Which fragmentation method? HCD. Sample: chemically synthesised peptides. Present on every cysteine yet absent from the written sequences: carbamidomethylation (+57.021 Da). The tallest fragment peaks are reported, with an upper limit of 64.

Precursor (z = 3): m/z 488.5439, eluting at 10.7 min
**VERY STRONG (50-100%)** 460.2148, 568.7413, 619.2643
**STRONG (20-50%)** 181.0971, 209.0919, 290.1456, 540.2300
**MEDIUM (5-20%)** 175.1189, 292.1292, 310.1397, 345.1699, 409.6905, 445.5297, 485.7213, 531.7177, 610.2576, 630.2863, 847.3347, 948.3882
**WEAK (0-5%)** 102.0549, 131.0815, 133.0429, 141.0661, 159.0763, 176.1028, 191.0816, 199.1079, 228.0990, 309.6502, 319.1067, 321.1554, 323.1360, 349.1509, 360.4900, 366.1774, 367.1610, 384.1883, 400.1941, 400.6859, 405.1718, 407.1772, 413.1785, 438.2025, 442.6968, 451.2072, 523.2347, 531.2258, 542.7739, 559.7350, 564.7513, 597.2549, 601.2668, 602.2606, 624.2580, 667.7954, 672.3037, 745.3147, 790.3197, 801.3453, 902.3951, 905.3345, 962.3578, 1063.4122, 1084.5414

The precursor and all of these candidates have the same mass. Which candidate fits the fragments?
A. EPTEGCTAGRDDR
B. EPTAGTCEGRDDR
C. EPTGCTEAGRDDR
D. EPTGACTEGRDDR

C fits best.

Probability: 99%
Identified fragments: 102.0549 = a1, 131.0815 = internal-TG-CO, 133.0429 = imm C(cam), 141.0661 = internal-TG-H2O, 159.0763 = internal-TG, 175.1189 = y1, 199.1079 = a2, 209.0919 = b2-H2O, 290.1456 = y2, 309.6502 = y5++, 310.1397 = b3-H2O, 319.1067 = internal-TGC, 345.1699 = y6++, 367.1610 = b4-H2O, 400.1941 = internal-AGRD, 400.6859 = y7-H2O++, 405.1718 = y3, 409.6905 = y7++, 413.1785 = y11+++, 445.5297 = y12+++, 451.2072 = y8-H2O++, 460.2148 = y8++, 531.2258 = y9-H2O++, 531.7177 = y9-NH3++, 540.2300 = y9++, 559.7350 = y10-H2O++, 568.7413 = y10++, 601.2668 = y5-NH3, 610.2576 = y11-H2O++, 619.2643 = y11++, 667.7954 = y12++, 672.3037 = y6-NH3, 801.3453 = y7-NH3, 902.3951 = y8-NH3